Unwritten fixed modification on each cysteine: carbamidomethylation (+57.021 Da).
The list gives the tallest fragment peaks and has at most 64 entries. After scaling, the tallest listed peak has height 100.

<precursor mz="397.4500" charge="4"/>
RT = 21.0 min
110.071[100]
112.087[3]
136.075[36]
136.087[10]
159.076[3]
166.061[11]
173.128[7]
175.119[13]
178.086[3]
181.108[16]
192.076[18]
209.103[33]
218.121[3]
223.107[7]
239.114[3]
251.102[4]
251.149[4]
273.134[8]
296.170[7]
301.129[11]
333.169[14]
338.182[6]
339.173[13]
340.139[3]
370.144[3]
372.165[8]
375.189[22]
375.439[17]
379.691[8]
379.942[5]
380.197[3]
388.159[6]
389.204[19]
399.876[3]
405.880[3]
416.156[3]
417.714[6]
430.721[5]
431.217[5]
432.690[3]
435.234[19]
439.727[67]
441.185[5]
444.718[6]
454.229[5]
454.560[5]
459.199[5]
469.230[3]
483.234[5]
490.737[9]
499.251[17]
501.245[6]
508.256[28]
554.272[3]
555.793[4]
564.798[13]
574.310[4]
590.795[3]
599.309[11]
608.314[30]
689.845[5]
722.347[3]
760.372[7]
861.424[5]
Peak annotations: y1 +R (175.119) | y2 +Y (338.182) | y3 +P (435.234) | y3 2+ (218.121) | y4 2+ +R (296.170) | y6 2+ +GE (389.204) | y7 2+ +T (439.727) | y8 2+ +H (508.256) | y8 3+ (339.173) | y9 2+ +L (564.798) | y10 2+ +S (608.314) | y10 3+ (405.880) | y11 2+ +Y (689.845) | y12 4+ +H (379.691) | b2 +AH (209.103) | b3 +Y (372.165) | b4 +S (459.199) | y4-NH3 (574.310) | y6-NH3 (760.372) | y6-H2O 2+ (380.197) | y7-NH3 (861.424) | y7-H2O 2+ (430.721) | y7-NH3 2+ (431.217) | y8-H2O 2+ (499.251) | y9-H2O 2+ (555.793) | y10-H2O 2+ (599.309) | b4-H2O (441.185) | b5-H2O (554.272) | a2 (181.108) | int(TG) (159.076) | int(YS-CO) (223.107) | int(HT) (239.114) | int(YS) (251.102) | int(LH) (251.149) | int(HY-CO) (273.134) | int(HY) (301.129) | int(HYS) (388.159) | int(HYSL) (501.245) | immonium H (110.071) | immonium R-NH3 (112.087) | immonium Y (136.075) | y12 4+ isotope (379.942)
Possible identities: {"AHYSLHTGERPYR": 0.99}
Molecular formula: C70H103N23O20
Calculated monoisotopic mass: 1585.7750 Da
Mass error: -2.6 ppm
Backbone bonds with an ion: 11 of 12
Observed mass: 1585.771 Da

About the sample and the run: Sample details: run type: standard. The experiment used HCD for fragmentation. The peptides are synthetic standards.